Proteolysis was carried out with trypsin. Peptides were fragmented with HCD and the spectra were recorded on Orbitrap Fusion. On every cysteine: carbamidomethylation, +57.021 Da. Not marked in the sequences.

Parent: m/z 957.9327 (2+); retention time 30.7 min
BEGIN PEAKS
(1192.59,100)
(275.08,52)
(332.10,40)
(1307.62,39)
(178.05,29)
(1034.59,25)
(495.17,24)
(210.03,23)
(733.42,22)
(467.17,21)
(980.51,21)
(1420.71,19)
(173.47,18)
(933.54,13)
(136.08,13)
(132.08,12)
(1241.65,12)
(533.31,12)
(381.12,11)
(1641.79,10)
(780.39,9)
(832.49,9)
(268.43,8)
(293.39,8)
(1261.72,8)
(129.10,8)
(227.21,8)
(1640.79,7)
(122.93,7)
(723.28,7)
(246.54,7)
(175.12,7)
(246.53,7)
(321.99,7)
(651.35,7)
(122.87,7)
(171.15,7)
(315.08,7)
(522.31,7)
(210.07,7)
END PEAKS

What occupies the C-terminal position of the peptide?
It is arginine (R).

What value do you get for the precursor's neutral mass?
Using (m/z − 1.00728) × 2, the mass is 1913.851 Da.

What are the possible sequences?
1. NCGYIDPDSIEEYIAR, probability 99%

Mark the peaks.
Y immonium: 136.08
y1: 175.12
b2: 275.08
b3-NH3: 315.08
b3: 332.10
int. CGY: 381.12
a4: 467.17
b4: 495.17
y4: 522.31
y5: 651.35
b6: 723.28
y6: 780.39
y8: 980.51
y10: 1192.59
y11: 1307.62
y12: 1420.71
y14: 1640.79
y14+i: 1641.79
Probably mixed in: VVSGDTVTIYYNDSPSASNENNLQNLTTVSIVTSAR (4+, m/z 958.23): y5 533.31, y7 733.42, y8 832.49, y9 933.54, y10 1034.59, y12 1261.72